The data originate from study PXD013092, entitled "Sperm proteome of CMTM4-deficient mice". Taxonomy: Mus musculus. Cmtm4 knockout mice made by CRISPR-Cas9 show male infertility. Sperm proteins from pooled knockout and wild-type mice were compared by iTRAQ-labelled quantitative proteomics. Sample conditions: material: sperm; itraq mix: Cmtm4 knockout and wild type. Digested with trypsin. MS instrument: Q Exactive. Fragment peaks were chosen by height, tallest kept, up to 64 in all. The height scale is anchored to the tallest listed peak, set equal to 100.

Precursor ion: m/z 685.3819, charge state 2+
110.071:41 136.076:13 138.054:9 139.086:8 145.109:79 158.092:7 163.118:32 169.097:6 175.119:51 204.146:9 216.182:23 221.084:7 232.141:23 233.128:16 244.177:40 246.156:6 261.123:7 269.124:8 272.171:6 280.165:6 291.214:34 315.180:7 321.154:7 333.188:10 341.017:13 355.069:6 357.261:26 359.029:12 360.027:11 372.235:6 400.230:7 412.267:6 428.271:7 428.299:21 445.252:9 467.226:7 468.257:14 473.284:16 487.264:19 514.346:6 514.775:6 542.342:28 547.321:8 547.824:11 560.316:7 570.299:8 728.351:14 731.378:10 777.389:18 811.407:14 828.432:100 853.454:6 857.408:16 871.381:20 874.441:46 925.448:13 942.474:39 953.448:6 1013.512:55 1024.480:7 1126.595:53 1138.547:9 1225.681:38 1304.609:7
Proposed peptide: (+144.10)-VLANPGNSQVAR (confidence 90%)
Elemental formula: C55[13C]3H100N19[15N]O18 | Calculated mass: 1368.7595 Da | Explained intensity: 51% | Bonds covered: 9 of 11 | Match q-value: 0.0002 | From protein: Importin subunit beta-1 (Kpnb1, P70168) | Organism: Mus musculus | Residues whose order the peaks leave open: G6-N7, Q9-V10
Interpreted peaks:
110.071 41 unknown
136.076 13 unknown
138.054 9 unknown
139.086 8 unknown
145.109 79 tag ion
158.092 7 y1-NH3
163.118 32 unknown
169.097 6 unknown
175.119 51 y1
204.146 9 unknown
216.182 23 a1
221.084 7 unknown
232.141 23 unknown
233.128 16 unknown
244.177 40 b1
246.156 6 y2
261.123 7 unknown
269.124 8 int. NPG
272.171 6 unknown
280.165 6 unknown
291.214 34 unknown
315.180 7 unknown
321.154 7 unknown
333.188 10 unknown
341.017 13 unknown
355.069 6 unknown
357.261 26 b2
359.029 12 unknown
360.027 11 unknown
372.235 6 unknown
400.230 7 unknown
412.267 6 unknown
428.271 7 unknown
428.299 21 b3
445.252 9 unknown
467.226 7 unknown
468.257 14 unknown
473.284 16 y4
487.264 19 unknown
514.346 6 a4
514.775 6 unknown
542.342 28 b4
547.321 8 unknown
547.824 11 unknown
560.316 7 y5
570.299 8 unknown
728.351 14 unknown
731.378 10 y7
777.389 18 unknown
811.407 14 y8-NH3
828.432 100 y8
853.454 6 unknown
857.408 16 unknown
871.381 20 unknown
874.441 46 unknown
925.448 13 y9-NH3
942.474 39 y9
953.448 6 unknown
1013.512 55 y10
1024.480 7 unknown
1126.595 53 y11
1138.547 9 unknown
1225.681 38 unknown
1304.609 7 unknown